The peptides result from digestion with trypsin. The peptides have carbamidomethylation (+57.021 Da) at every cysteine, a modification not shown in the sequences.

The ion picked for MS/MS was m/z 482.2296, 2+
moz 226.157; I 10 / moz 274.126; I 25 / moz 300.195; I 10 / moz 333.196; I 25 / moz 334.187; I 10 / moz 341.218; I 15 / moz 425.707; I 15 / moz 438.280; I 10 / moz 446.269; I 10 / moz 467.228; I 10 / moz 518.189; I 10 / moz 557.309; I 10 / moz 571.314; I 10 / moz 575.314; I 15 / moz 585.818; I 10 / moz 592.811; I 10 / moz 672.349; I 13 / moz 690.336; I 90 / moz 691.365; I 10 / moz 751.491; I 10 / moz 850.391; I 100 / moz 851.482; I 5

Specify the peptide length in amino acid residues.
A total of 8 residues.

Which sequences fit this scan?
ICDEITGR
Match probability: 99%
Also possible: -

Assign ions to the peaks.
274.126 -> b2, 333.196 -> y3, 425.707 -> y7++, 446.269 -> y4, 518.189 -> b4, 557.309 -> y5-H2O, 575.314 -> y5, 672.349 -> y6-H2O, 690.336 -> y6, 850.391 -> y7

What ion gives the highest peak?
For m/z 850.391, the assignment is y7: the last 7 residues (CDEITGR), charge 1+.

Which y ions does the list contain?
y3, y4, y5, y6 and y7.

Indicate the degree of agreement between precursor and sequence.
Theoretical m/z 482.2318; mass error -4.6 ppm.

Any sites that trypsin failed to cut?
Zero.